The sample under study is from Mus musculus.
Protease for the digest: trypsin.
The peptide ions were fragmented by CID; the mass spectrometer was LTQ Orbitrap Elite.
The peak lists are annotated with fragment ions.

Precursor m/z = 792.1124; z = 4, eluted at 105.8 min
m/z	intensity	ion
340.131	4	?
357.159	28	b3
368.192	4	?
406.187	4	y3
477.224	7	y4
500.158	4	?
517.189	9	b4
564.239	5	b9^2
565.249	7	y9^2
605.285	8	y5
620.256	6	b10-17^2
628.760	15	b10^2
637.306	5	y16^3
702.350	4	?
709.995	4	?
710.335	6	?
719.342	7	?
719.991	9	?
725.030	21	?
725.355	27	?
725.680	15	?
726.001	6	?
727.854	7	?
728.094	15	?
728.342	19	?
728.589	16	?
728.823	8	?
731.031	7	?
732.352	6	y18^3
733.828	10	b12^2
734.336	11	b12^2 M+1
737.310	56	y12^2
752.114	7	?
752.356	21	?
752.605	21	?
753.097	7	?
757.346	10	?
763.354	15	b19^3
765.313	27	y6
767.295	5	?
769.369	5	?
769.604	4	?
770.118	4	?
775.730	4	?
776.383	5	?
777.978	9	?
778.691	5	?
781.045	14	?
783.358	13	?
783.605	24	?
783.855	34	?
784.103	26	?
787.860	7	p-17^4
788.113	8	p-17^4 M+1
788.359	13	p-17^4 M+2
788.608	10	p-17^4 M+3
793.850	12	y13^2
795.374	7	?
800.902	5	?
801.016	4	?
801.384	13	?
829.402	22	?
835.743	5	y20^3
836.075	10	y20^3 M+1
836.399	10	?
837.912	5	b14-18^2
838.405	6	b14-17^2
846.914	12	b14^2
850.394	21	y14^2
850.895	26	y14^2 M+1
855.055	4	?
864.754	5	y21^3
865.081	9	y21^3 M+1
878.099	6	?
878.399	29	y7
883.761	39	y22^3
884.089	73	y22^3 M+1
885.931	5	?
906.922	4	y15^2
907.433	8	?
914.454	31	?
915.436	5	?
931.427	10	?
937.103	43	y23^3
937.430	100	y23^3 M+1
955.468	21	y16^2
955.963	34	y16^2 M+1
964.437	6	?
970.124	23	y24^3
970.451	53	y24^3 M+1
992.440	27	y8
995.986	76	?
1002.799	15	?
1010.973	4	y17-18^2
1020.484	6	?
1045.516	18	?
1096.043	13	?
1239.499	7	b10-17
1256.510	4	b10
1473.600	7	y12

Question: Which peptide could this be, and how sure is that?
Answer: C[+57.0215]PVC[+57.0215]GSFYREPIILPC[+57.0215]SHNLC[+57.0215]QAC[+57.0215]AR - 99%

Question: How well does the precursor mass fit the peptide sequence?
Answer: m/z (calc) = 792.1131; error = -0.9 ppm.

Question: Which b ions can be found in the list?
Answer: b3, b4, b9, b10, b12, b14 and b19.